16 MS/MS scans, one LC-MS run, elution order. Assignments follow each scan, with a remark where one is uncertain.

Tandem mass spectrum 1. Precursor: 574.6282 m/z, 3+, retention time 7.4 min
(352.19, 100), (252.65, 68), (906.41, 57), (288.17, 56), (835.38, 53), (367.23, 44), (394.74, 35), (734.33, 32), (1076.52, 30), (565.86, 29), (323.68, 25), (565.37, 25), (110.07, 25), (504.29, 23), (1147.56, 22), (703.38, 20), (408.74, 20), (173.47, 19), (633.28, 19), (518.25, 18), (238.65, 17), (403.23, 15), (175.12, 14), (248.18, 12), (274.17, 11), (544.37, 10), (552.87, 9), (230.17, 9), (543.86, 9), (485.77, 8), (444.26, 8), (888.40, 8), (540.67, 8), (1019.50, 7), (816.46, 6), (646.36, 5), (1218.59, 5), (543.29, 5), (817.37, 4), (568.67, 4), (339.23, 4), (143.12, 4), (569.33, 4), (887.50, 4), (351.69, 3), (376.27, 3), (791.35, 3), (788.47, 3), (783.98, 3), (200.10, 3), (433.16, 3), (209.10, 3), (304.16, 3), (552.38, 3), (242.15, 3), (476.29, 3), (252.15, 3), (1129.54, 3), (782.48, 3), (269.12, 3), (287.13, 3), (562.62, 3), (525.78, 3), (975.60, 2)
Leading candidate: [TMT6plex]-HHAAGLATTDDVER - 99%
Precursor mass error: -3.9 ppm
Identified fragments: 175.12 [y1], 304.16 [y2], 403.23 [y3], 518.25 [y4], 633.28 [y5], 734.33 [y6], 835.38 [y7], 906.41 [y8], 1019.50 [y9], 1076.52 [y10], 1147.56 [y11], 1218.59 [y12], 367.23 [b1], 504.29 [b2], 252.65 [b2++], 288.17 [b3++], 646.36 [b4], 323.68 [b4++], 703.38 [b5], 352.19 [b5++], 816.46 [b6], 408.74 [b6++], 887.50 [b7], 444.26 [b7++], 287.13 [y2-NH3], 817.37 [y7-H2O], 888.40 [y8-H2O], 1129.54 [y11-H2O], 485.77 [b8-H2O++], 339.23 [a1], 476.29 [a2], 788.47 [a6], 200.10 [int(AAG)], 209.10 [int(HA)], 242.15 [int(AGL)], 433.16 [int(TTDD)], 110.07 [immonium H], 230.17 [cleaved tag]

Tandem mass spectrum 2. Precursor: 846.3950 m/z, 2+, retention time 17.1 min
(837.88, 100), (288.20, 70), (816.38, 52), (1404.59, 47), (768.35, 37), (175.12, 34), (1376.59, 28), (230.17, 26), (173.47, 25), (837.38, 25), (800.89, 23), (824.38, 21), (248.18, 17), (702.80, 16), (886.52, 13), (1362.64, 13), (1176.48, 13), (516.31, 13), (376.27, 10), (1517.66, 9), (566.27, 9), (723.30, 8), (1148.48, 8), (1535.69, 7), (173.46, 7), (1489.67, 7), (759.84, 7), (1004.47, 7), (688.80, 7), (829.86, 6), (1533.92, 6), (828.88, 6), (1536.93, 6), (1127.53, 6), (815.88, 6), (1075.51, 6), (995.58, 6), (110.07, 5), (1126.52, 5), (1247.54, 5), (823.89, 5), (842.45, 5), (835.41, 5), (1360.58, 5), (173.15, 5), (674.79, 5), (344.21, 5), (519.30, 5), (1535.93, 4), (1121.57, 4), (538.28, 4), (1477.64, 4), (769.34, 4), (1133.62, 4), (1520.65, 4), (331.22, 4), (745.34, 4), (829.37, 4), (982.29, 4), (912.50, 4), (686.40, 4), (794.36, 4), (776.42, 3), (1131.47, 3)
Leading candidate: [TMT6plex]-NAETGC[Carbamidomethyl]YEVEIR with a sodium ion in place of a proton (+21.982 Da); the site is not settled - 30%
Identified fragments: 175.12 [y1], 288.20 [y2], 516.31 [y4], 1126.52 [y9], 674.79 [y11++], 344.21 [b1], 566.27 [b3], 1176.48 [b8], 1404.59 [b10], 1517.66 [b11], 538.28 [a3], 1148.48 [a8], 1376.59 [a10], 1489.67 [a11], 837.38 [parent-H2O++], 837.88 [parent-NH3++], 230.17 [cleaved tag], 1127.53 [y9 isotope]

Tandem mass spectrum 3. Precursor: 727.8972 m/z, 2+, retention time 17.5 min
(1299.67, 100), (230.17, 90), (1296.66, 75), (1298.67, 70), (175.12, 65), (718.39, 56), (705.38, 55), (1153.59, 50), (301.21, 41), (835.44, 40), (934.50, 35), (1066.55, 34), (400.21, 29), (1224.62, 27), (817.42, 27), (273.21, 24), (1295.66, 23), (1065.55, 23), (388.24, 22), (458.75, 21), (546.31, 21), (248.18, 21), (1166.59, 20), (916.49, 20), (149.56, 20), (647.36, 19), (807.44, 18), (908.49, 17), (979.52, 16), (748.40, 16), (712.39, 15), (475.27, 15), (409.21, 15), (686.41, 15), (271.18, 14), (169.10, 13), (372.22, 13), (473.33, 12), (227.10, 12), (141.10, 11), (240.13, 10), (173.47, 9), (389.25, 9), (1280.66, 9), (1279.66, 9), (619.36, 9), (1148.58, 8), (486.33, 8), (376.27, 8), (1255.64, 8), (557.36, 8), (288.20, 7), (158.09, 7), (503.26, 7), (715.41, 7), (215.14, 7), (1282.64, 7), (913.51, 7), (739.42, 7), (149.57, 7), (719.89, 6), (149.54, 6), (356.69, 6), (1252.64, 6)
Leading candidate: [TMT6plex]-ASSATTSVMTLR picked at isotope +1 - 99%
Identified fragments: 175.12 [y1], 288.20 [y2], 389.25 [y3], 619.36 [y5], 807.44 [y7], 908.49 [y8], 979.52 [y9], 1066.55 [y10], 1153.59 [y11], 301.21 [b1], 388.24 [b2], 475.27 [b3], 546.31 [b4], 647.36 [b5], 748.40 [b6], 835.44 [b7], 934.50 [b8], 1065.55 [b9], 1166.59 [b10], 158.09 [y1-NH3], 271.18 [y2-NH3], 372.22 [y3-NH3], 503.26 [y4-NH3], 817.42 [b7-H2O], 916.49 [b8-H2O], 1148.58 [b10-H2O], 273.21 [a1], 718.39 [parent-H2O++], 215.14 [int(TL)], 230.17 [cleaved tag]

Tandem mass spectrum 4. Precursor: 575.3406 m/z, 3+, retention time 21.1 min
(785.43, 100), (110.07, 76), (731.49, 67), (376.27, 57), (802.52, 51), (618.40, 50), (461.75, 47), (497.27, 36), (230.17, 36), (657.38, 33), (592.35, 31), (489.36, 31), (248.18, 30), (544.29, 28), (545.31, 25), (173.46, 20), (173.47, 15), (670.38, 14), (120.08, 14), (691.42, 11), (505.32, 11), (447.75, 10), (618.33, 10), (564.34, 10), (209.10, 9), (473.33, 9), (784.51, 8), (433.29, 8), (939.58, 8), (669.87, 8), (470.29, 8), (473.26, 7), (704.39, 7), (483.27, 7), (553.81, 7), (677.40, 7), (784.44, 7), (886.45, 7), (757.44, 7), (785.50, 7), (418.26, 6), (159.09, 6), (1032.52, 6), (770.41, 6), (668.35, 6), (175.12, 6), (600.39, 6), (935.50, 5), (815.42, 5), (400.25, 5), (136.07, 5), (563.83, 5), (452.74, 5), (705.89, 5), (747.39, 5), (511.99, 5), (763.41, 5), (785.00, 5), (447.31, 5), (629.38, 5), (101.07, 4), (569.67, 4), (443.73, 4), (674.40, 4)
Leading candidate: [TMT6plex]-N[Deamidated]QALQHAIELK[TMT6plex] - 70%; or [TMT6plex]-NQ[Deamidated]ALQHAIELK[TMT6plex] - 25%
Same sequence; the site is what is uncertain.
Identified fragments (best match): 376.27 [y1], 489.36 [y2], 618.40 [y3], 731.49 [y4], 802.52 [y5], 939.58 [y6], 470.29 [y6++], 473.26 [b2], 544.29 [b3], 657.38 [b4], 785.43 [b5], 461.75 [b6++], 497.27 [b7++], 553.81 [b8++], 618.33 [b9++], 600.39 [y3-H2O], 784.51 [y5-H2O], 452.74 [b6-H2O++], 629.38 [a4], 757.44 [a5], 569.67 [parent-NH3+++], 209.10 [int(HA)], 101.07 [immonium Q], 110.07 [immonium H], 230.17 [cleaved tag]

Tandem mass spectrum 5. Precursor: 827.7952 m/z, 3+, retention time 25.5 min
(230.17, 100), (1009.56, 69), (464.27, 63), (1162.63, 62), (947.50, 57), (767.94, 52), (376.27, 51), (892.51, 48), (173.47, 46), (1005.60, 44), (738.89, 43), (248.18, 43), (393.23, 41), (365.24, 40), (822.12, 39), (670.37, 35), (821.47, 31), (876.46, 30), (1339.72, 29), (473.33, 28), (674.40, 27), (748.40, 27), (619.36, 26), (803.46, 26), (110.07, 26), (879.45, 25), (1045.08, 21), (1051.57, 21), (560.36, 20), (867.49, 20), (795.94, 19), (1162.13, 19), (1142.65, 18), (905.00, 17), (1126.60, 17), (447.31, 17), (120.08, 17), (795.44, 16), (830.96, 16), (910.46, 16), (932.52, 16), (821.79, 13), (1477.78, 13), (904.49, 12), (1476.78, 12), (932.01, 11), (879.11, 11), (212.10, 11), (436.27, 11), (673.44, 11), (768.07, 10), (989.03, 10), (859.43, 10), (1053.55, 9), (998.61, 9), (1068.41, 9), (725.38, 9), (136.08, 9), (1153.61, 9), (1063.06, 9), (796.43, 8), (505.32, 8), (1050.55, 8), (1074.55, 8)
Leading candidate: [TMT6plex]-YAPLFALHYAQENEK[TMT6plex]AR picked at isotope +2 - 60%
Identified fragments: 393.23 [b1], 464.27 [b2], 674.40 [b4], 821.47 [b5], 892.51 [b6], 1005.60 [b7], 1142.65 [b8], 803.46 [b5-H2O], 365.24 [a1], 436.27 [a2], 110.07 [immonium H], 120.08 [immonium F], 136.08 [immonium Y], 230.17 [cleaved tag]

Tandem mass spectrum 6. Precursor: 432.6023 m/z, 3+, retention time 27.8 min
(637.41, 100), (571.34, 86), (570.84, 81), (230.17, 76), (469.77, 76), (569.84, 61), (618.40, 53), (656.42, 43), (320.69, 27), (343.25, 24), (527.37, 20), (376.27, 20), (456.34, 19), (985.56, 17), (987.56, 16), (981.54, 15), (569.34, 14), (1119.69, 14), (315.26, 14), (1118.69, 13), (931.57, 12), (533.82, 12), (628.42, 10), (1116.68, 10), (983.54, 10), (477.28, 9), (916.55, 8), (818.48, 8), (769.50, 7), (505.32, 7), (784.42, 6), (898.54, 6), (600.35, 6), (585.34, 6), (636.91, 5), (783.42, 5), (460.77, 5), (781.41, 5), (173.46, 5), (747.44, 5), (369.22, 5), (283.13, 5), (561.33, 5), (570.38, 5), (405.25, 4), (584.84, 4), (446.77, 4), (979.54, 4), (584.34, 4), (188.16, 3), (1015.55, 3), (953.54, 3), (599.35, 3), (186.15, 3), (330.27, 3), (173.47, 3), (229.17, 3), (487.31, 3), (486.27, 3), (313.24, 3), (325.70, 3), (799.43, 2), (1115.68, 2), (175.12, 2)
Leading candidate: [TMT6plex]-ILAELEK[TMT6plex] + a sodium ion in place of a proton (+21.982 Da) (site open) - 90%
Identified fragments: 376.27 [y1], 505.32 [y2], 618.40 [y3], 953.54 [y6], 477.28 [y6++], 343.25 [b1], 456.34 [b2], 527.37 [b3], 487.31 [y2-H2O], 315.26 [a1], 230.17 [cleaved tag]

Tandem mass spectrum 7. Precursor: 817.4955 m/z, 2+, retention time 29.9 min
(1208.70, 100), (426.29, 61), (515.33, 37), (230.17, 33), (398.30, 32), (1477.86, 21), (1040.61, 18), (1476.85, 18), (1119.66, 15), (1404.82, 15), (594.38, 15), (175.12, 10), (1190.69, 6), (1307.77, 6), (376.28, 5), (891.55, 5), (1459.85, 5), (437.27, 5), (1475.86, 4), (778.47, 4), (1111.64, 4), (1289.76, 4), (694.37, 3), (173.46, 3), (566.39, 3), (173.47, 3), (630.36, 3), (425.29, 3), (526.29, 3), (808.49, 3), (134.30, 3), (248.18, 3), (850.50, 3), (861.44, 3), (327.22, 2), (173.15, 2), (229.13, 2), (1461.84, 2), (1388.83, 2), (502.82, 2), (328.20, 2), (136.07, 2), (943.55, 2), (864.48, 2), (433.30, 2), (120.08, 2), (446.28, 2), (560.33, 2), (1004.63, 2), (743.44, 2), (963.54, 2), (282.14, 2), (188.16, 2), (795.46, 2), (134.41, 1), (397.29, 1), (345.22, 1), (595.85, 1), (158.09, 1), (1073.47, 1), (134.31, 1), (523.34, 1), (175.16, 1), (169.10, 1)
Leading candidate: [TMT6plex]-PVPAPSLIDAVVAR - 99%
Precursor mass error: -0.1 ppm
Identified fragments: 175.12 [y1], 345.22 [y3], 515.33 [y5], 630.36 [y6], 743.44 [y7], 943.55 [y9], 1040.61 [y10], 1111.64 [y11], 1208.70 [y12], 1307.77 [y13], 327.22 [b1], 426.29 [b2], 523.34 [b3], 594.38 [b4], 778.47 [b6], 891.55 [b7], 1004.63 [b8], 1119.66 [b9], 1190.69 [b10], 1289.76 [b11], 1388.83 [b12], 158.09 [y1-NH3], 229.13 [y2-NH3], 328.20 [y3-NH3], 595.85 [y12-H2O++], 398.30 [a2], 566.39 [a4], 808.49 [parent-H2O++], 169.10 [int(PA)], 526.29 [int(PSLID)], 230.17 [cleaved tag]

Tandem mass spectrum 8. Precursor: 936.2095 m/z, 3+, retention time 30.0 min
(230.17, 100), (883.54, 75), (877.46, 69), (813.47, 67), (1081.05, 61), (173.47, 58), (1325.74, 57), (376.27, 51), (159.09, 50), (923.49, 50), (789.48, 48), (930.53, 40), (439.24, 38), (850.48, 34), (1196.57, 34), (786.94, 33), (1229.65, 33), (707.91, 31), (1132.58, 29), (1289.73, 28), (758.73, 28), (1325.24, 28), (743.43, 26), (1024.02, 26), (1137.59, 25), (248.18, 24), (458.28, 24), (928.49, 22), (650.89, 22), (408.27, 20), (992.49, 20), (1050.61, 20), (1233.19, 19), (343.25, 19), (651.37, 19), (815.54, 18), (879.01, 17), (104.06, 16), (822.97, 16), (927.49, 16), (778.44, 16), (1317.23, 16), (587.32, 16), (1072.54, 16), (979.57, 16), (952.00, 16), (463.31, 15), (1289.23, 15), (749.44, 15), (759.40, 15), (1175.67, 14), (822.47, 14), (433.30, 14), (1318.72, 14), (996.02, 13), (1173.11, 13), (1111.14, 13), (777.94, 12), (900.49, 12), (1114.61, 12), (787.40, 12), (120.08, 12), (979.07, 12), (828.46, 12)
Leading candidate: [TMT6plex]-LDEAELTLD[Carbamidomethyl]K[TMT6plex]ITVTGTQSK[TMT6plex] - 30%
Identified fragments: 376.27 [y1], 463.31 [y2], 749.44 [y5], 850.48 [y6], 1050.61 [y8], 343.25 [b1], 458.28 [b2], 587.32 [b3], 787.40 [b5], 900.49 [b6], 1114.61 [b8], 822.47 [b10++], 879.01 [b11++], 979.07 [b13++], 813.47 [b10-H2O++], 930.53 [parent-NH3+++], 230.17 [cleaved tag], 822.97 [b10++ isotope], 979.57 [b13++ isotope]

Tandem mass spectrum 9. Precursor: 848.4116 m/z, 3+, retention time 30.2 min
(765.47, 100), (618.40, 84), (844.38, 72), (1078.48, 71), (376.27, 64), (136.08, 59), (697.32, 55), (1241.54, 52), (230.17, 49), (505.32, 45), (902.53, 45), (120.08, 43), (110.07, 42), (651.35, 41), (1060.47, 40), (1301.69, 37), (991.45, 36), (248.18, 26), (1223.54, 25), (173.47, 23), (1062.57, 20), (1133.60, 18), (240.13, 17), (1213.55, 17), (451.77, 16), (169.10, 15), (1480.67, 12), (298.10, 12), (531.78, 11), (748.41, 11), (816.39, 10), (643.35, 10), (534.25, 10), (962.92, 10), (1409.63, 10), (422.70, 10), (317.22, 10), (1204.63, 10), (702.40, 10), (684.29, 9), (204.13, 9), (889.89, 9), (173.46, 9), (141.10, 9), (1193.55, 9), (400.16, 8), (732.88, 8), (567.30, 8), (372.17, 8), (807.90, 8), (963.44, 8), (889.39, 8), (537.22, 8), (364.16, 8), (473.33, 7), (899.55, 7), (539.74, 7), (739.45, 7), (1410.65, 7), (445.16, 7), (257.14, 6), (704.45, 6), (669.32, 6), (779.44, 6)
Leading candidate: [TMT6plex]-GC[Carbamidomethyl]SYFFSYPAAC[Carbamidomethyl]HFLEK[TMT6plex] picked at isotope +1 - 99%
Identified fragments: 376.27 [y1], 505.32 [y2], 618.40 [y3], 765.47 [y4], 902.53 [y5], 451.77 [y5++], 1062.57 [y6], 531.78 [y6++], 1133.60 [y7], 567.30 [y7++], 1204.63 [y8], 1301.69 [y9], 651.35 [y9++], 732.88 [y10++], 534.25 [b3], 697.32 [b4], 844.38 [b5], 991.45 [b6], 1078.48 [b7], 1241.54 [b8], 1409.63 [b10], 1480.67 [b11], 889.39 [b13++], 962.92 [b14++], 1060.47 [b7-H2O], 1223.54 [b8-H2O], 669.32 [a4], 816.39 [a5], 1213.55 [a8], 141.10 [int(PA-CO)], 169.10 [int(PA)], 240.13 [int(PAA)], 298.10 [int(C[Carbamidomethyl]H)], 400.16 [int(PAAC[Carbamidomethyl])], 445.16 [int(C[Carbamidomethyl]HF)], 537.22 [int(PAAC[Carbamidomethyl]H)], 684.29 [int(PAAC[Carbamidomethyl]HF)], 110.07 [immonium H], 120.08 [immonium F], 136.08 [immonium Y], 230.17 [cleaved tag], 889.89 [b13++ isotope]

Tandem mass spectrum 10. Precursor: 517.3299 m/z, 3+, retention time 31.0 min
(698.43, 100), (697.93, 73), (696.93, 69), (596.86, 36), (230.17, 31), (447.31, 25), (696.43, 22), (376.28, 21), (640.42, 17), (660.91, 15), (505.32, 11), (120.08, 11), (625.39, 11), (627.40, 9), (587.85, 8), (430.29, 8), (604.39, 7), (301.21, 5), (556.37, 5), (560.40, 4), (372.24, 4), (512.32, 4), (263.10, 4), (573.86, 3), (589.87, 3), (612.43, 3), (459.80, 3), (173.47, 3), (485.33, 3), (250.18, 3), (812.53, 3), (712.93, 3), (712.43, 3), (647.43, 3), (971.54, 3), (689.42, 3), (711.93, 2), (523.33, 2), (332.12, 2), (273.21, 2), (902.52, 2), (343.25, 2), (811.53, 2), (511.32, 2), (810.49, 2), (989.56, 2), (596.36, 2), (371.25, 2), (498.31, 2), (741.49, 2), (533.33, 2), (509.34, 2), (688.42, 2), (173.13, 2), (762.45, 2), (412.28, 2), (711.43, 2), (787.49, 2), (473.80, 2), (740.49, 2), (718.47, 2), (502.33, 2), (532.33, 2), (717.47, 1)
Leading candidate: no reliable match

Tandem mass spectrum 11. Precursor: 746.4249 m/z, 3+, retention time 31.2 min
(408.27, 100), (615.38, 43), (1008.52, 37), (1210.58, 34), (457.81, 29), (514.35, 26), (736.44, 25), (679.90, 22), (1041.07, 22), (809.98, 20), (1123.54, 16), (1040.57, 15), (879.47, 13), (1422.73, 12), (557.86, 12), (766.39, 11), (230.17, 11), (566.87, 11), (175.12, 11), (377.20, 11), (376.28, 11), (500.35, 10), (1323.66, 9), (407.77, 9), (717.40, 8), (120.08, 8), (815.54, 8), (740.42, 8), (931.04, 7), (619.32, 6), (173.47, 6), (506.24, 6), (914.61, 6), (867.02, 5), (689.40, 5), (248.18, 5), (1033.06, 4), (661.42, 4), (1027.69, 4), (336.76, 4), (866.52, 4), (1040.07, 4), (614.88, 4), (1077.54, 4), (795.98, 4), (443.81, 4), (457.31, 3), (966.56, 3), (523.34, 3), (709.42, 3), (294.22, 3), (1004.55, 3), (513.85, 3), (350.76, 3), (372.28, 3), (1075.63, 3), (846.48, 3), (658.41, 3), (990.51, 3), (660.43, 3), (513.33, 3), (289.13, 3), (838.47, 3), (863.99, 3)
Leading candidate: [TMT6plex]-K[TMT6plex]LDVISN[Deamidated]ELFIEAMR - 99%
Precursor mass error: -0.6 ppm
Identified fragments: 175.12 [y1], 377.20 [y3], 506.24 [y4], 619.32 [y5], 766.39 [y6], 879.47 [y7], 1008.52 [y8], 1123.54 [y9], 1210.58 [y10], 1323.66 [y11], 1422.73 [y12], 294.22 [b1++], 350.76 [b2++], 815.54 [b3], 408.27 [b3++], 914.61 [b4], 457.81 [b4++], 1027.69 [b5], 514.35 [b5++], 557.86 [b6++], 615.38 [b7++], 679.90 [b8++], 736.44 [b9++], 809.98 [b10++], 866.52 [b11++], 931.04 [b12++], 966.56 [b13++], 289.13 [y2-NH3], 990.51 [y8-H2O], 740.42 [parent-H2O+++], 120.08 [immonium F], 230.17 [cleaved tag], 867.02 [b11++ isotope]

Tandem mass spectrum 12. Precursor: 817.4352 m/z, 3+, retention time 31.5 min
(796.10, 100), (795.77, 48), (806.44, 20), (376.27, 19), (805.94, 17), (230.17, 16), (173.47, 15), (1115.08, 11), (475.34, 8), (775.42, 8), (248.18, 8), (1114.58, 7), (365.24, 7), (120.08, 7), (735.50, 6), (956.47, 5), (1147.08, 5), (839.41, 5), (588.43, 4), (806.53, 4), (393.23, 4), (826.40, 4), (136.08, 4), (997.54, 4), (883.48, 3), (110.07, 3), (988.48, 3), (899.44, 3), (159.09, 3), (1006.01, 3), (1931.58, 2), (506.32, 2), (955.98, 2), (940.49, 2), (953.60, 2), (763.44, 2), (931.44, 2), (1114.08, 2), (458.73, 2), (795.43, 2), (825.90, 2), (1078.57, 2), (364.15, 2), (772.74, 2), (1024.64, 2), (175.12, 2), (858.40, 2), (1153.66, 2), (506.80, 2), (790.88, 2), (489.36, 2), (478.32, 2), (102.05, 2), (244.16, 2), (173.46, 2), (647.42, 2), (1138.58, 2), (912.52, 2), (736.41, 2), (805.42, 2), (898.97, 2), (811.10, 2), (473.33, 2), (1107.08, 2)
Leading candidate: [TMT6plex]-YLM[Oxidation]AN[Deamidated]GRDEEAFAFLVK[TMT6plex] picked at isotope +1 - 90%
Identified fragments: 376.27 [y1], 475.34 [y2], 588.43 [y3], 735.50 [y4], 806.53 [y5], 953.60 [y6], 1024.64 [y7], 805.94 [y12++], 898.97 [y14++], 393.23 [b1], 506.32 [b2], 839.41 [b5], 931.44 [b14++], 775.42 [b5-CH4SO], 365.24 [a1], 478.32 [a2], 795.77 [parent-CH4SO+++], 811.10 [parent-H2O+++], 102.05 [immonium E], 120.08 [immonium F], 136.08 [immonium Y], 230.17 [cleaved tag], 796.10 [parent-CH4SO+++ isotope], 806.44 [y12++ isotope]

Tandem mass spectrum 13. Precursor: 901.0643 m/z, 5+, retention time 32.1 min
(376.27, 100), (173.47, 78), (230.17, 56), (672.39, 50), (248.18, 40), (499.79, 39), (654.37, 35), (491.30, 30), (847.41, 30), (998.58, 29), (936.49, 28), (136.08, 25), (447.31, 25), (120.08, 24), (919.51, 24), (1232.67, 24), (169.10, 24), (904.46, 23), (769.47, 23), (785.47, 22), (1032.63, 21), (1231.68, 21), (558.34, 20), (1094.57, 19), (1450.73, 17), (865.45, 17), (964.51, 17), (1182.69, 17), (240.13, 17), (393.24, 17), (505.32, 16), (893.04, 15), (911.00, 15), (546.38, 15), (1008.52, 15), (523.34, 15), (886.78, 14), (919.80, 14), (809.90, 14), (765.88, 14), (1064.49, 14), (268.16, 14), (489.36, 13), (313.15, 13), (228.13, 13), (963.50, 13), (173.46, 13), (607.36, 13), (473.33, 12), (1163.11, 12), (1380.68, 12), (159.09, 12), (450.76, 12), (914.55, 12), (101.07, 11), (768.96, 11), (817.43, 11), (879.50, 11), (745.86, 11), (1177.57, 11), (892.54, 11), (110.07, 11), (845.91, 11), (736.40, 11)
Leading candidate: [TMT6plex]-SAGINLNVIAPAAEGGEEDYK[TMT6plex]EIPLPSQ[Deamidated]IC[Carbamidomethyl]SYYDK[TMT6plex] picked at isotope +1 - 70%; or [TMT6plex]-SAGINLNVIAPAAEGGEEDYK[TMT6plex]EIPLPSQIC[Carbamidomethyl]SYYDK[TMT6plex] picked at isotope +2 - 20%
The extra dalton could be deamidation or an isotope peak.
Identified fragments (best match): 376.27 [y1], 491.30 [y2], 654.37 [y3], 817.43 [y4], 904.46 [y5], 1064.49 [y6], 1177.57 [y7], 558.34 [b4], 672.39 [b5], 785.47 [b6], 998.58 [b8], 1182.69 [b10], 240.13 [int(APA)], 136.08 [immonium Y], 230.17 [cleaved tag]

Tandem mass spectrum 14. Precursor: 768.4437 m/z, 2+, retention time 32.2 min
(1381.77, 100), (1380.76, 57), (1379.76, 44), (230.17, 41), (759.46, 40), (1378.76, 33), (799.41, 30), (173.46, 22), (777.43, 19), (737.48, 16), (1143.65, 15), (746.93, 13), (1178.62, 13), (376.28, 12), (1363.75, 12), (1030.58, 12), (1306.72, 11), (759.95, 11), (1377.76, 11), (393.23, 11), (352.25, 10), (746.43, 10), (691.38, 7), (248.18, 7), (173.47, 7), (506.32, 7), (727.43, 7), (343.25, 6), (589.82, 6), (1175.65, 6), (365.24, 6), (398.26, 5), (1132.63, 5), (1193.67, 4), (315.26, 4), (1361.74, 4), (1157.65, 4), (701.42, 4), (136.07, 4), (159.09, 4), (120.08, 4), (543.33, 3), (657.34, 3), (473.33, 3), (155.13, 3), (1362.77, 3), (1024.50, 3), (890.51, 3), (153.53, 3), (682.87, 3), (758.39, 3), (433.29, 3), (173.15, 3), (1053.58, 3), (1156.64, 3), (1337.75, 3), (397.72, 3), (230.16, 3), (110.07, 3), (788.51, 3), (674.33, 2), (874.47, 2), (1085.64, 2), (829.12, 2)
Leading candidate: [TMT6plex]-YLGVDLFTK[TMT6plex], carrying a sodium ion in place of a proton (+21.982 Da) at an undetermined site - 90%
Identified fragments: 376.28 [y1], 737.48 [y4], 874.47 [y5], 1030.58 [y7], 1143.65 [y8], 393.23 [b1], 506.32 [b2], 799.41 [b5], 365.24 [a1], 120.08 [immonium F], 136.07 [immonium Y], 230.17 [cleaved tag]

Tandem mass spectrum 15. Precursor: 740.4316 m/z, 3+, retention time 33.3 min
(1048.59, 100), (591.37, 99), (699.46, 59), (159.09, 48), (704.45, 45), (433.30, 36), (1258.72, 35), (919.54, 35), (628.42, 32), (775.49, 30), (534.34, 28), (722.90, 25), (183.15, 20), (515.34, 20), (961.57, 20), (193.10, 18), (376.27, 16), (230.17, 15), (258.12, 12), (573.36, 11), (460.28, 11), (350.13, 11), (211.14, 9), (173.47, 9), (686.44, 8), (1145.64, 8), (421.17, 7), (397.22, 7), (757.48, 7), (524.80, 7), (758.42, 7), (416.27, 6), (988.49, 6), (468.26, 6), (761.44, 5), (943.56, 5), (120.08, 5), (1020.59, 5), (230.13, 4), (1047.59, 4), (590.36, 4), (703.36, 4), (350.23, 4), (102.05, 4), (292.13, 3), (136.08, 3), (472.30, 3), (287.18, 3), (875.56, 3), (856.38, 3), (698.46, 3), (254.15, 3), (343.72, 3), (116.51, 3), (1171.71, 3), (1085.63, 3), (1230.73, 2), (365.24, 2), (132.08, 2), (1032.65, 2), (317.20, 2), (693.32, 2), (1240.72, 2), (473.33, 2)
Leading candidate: unknown

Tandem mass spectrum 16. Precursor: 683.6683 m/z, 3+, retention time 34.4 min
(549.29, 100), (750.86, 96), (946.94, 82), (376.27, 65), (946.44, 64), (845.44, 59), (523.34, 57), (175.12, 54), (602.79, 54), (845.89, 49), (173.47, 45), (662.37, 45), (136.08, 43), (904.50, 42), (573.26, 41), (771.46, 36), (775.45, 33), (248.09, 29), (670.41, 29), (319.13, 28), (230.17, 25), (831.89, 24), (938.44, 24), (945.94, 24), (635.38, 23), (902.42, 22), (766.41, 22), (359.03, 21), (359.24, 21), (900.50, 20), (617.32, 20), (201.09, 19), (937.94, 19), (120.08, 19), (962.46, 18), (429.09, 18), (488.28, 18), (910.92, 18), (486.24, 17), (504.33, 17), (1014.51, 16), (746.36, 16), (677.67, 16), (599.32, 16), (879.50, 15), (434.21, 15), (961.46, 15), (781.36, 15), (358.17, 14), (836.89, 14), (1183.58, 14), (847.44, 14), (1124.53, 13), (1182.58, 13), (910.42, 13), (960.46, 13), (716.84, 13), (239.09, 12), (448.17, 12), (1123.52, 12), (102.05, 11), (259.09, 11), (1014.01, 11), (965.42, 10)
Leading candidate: [TMT6plex]-FGDLLEYDVEEEIAR + a sodium ion in place of a proton (+21.982 Da) (site open) - 90%
Identified fragments: 175.12 [y1], 359.24 [y3], 488.28 [y4], 617.32 [y5], 746.36 [y6], 845.44 [y7], 573.26 [y9++], 750.86 [y12++], 836.89 [y14++], 549.29 [b3], 662.37 [b4], 775.45 [b5], 904.50 [b6], 599.32 [y5-H2O], 965.42 [y8-NH3], 677.67 [parent-H2O+++], 102.05 [immonium E], 120.08 [immonium F], 136.08 [immonium Y], 230.17 [cleaved tag]

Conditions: Source species: Thermochaetoides thermophila. Recorded for this sample: strain: CGMCC 3.17990; material: mycelium; medium: CCM medium; time: 3 days growth; temperature: 30, 50 and 55 °C mixed in one TMT set; fraction: 2. Cleavage enzyme: trypsin. MS2 spectra: HCD, acquired on Q Exactive Plus.